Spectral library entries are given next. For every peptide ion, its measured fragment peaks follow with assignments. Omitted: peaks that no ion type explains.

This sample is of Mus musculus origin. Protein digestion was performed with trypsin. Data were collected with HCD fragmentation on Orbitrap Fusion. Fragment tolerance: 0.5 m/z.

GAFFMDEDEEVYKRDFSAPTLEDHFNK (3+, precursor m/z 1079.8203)
- 988.5 <100> = y24+++
- 1342.9 <98> = y22++
- 276.1 <72> = b3
- 1037.4 <65> = y25+++
- 1408.5 <65> = y23++
- 1285.4 <44> = y21++
- 1074.1 <42> = precursor-H2O+++
- 1163.3 <42> = y19++
- 545.3 <36> = y4
- 984.5 <35> = y16++
- 1100.5 <34> = y9
- 120.2 <29> = imm. F
- 395.2 <25> = y6++ or a4
- 939.4 <23> = y23+++
- 261.1 <21> = y2
- 1347.4 <20> = b23++
- 423.2 <18> = b4
- 1101.6 <16> = y9 isotope
- 408.2 <15> = y3
- 660.3 <15> = y5
- 546.3 <12> = y4 isotope
- 129.1 <12> = b2
- 895.4 <10> = b8-H2O
- 550.7 <9> = y9++
- 1416.0 <8> = b24++
- 789.4 <8> = y6
- 136.1 <8> = imm. Y
- 526.2 <8> = a5
Match probability: 99%